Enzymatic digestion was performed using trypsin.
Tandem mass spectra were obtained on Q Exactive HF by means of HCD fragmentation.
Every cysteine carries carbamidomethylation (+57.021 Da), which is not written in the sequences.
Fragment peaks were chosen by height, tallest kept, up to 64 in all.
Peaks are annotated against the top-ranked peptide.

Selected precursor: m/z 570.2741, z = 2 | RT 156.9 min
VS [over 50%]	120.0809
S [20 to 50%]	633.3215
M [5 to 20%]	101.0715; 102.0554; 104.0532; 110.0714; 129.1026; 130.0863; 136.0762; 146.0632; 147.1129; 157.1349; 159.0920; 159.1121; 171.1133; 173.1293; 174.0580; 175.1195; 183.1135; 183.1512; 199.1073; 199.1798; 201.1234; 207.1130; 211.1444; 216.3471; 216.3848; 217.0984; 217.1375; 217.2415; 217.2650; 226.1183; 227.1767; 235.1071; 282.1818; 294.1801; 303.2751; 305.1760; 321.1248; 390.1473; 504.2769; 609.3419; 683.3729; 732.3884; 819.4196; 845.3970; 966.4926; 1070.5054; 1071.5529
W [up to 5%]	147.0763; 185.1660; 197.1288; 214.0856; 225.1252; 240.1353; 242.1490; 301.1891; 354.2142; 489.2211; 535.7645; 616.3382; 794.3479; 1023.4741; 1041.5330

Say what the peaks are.
- y1 +R, 175.1195
- y4 +SLE, 504.2769
- y5 +E, 633.3215
- y6 +V, 732.3884
- y7 +S, 819.4196
- y8 +F, 966.4926
- b1 +(+42.01)-M, 174.0580
- b2 +F, 321.1248
- b3-H2O, 390.1473
- b4-H2O, 489.2211
- a1, 146.0632
- imm(E), 102.0554
- imm(M), 104.0532
- imm(F), 120.0809

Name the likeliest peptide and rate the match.
(+42.01)-MFSVESLER, very strong, 99%

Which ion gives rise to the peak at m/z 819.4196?
Ion y7 is the peak at m/z 819.4196: the last 7 residues (SVESLER), charge 1+.

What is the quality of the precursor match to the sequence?
Against the calculated m/z of 570.2737, the error is +0.7 ppm.